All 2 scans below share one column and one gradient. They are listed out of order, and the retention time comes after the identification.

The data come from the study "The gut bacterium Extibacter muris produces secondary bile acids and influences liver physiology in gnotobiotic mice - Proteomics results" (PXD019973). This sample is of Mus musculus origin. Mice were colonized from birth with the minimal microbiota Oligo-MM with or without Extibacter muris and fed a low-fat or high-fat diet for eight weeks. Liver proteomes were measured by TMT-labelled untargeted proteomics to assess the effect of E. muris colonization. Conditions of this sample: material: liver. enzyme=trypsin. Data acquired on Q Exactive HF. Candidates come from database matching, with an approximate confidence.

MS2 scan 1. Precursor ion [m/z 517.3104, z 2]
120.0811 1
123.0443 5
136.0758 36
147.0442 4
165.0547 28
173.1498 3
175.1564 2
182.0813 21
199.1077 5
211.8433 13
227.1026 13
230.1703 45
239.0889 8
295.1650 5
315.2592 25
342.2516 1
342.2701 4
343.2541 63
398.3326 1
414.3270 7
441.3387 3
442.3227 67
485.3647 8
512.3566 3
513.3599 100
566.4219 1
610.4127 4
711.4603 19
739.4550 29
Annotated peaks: 182.08 y1, 295.17 y2, 343.25 b1, 442.32 b2, 513.36 b3, 610.41 b4, 739.46 b5, 315.26 a1, 414.33 a2, 485.36 a3, 711.46 a5, 199.11 PE-28 internal, 227.10 PE internal, 136.08 Y immonium, 230.17 tag ion
Likeliest peptide: [TMT6plex]-IVAPELY
Assignment confidence: 99%
Runners-up: none
Recorded at 88.3 min

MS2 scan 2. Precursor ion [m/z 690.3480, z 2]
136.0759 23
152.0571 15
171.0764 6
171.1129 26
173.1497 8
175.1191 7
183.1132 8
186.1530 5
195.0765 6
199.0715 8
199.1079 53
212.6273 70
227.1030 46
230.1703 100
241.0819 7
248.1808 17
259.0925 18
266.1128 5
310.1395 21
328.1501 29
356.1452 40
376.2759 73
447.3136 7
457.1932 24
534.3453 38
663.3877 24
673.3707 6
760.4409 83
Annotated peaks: 376.28 y1, 447.31 y2, 534.35 y3, 663.39 y4, 760.44 y5, 199.11 b2, 328.15 b3, 457.19 b4, 310.14 b3-18, 171.11 a2, 227.10 PE internal, 241.08 EE-18 internal, 259.09 EE internal, 356.15 PEE internal, 136.08 Y immonium, 230.17 tag ion
Likeliest peptide: TPEEYPESAK[TMT6plex]
Assignment confidence: 99%
Runners-up: none
Recorded at 36.7 min